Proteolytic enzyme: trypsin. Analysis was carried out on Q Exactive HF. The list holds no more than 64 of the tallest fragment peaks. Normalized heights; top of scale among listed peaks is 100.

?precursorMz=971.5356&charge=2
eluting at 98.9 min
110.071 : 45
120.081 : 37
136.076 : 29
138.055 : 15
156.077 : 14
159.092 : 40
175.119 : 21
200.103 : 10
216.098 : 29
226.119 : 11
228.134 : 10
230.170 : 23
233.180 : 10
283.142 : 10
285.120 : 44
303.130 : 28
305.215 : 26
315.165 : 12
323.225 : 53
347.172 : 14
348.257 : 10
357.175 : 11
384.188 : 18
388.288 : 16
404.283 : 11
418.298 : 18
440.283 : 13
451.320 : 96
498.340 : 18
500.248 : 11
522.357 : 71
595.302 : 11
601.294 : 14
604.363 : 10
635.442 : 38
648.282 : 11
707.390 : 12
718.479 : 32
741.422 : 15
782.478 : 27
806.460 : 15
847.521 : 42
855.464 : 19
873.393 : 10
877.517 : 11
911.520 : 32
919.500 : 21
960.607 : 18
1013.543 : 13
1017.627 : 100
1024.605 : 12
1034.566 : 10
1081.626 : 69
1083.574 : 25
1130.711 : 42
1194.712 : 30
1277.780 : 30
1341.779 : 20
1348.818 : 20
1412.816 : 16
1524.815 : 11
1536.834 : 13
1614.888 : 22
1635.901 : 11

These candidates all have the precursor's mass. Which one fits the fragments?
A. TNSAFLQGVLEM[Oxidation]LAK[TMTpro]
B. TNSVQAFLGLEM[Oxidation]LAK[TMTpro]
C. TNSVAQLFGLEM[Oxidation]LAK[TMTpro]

Option B. Totals of matched b and y ions: 8 for A, 13 for B and 11 for C.

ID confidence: near certain
Fragment ions:
- 451.320: y1
- 522.357: y2
- 635.442: y3
- 782.478: y4
- 911.520: y5
- 1024.605: y6
- 1081.626: y7
- 1194.712: y8
- 1341.779: y9
- 1412.816: y10
- 216.098: b2
- 303.130: b3
- 601.294: b6
- 718.479: y4-CH4SO
- 847.521: y5-CH4SO
- 960.607: y6-CH4SO
- 1017.627: y7-CH4SO
- 1130.711: y8-CH4SO
- 1277.780: y9-CH4SO
- 1348.818: y10-CH4SO
- 285.120: b3-H2O
- 384.188: b4-H2O
- 1013.543: b10-H2O
- 315.165: int. SVQ
- 347.172: int. QAF
- 120.081: imm F
- 305.215: whole tag